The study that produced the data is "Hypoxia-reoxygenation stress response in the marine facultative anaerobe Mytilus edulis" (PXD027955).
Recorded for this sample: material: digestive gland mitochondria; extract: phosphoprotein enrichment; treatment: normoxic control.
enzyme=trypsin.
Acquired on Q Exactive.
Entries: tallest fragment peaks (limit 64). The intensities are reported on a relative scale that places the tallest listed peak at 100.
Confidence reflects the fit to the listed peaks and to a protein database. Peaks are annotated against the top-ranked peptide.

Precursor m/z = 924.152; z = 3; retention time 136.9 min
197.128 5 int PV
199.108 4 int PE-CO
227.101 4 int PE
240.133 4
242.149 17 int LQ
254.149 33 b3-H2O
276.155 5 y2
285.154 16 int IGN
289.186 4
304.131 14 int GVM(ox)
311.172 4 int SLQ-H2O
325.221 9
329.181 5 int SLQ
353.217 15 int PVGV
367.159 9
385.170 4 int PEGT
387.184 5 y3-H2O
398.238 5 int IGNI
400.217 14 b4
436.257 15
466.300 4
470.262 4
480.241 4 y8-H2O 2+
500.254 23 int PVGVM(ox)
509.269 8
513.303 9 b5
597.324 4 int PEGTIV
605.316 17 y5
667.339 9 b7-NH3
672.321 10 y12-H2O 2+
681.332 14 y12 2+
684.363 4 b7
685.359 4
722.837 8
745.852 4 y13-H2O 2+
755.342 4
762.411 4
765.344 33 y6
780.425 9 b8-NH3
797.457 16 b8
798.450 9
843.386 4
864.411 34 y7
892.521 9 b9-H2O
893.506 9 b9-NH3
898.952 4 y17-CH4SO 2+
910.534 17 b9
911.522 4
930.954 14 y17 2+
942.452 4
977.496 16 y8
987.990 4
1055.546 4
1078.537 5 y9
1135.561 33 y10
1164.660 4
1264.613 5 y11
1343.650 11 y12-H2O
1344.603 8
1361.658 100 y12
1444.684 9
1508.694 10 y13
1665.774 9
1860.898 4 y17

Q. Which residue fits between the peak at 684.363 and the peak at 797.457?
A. Spacing 113.094 -> leucine or isoleucine (L/I), residue mass 113.084.

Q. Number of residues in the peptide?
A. 26 residues in total.

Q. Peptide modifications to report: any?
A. Yes, the peptide is modified: oxidation on M14 and carbamidomethylation on C21.

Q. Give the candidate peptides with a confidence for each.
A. {"ASLQIGNILPVGVM(ox)PEGTIVC(cam)SLEEK": "firm"}

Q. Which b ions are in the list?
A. b4, b5, b7, b8 and b9.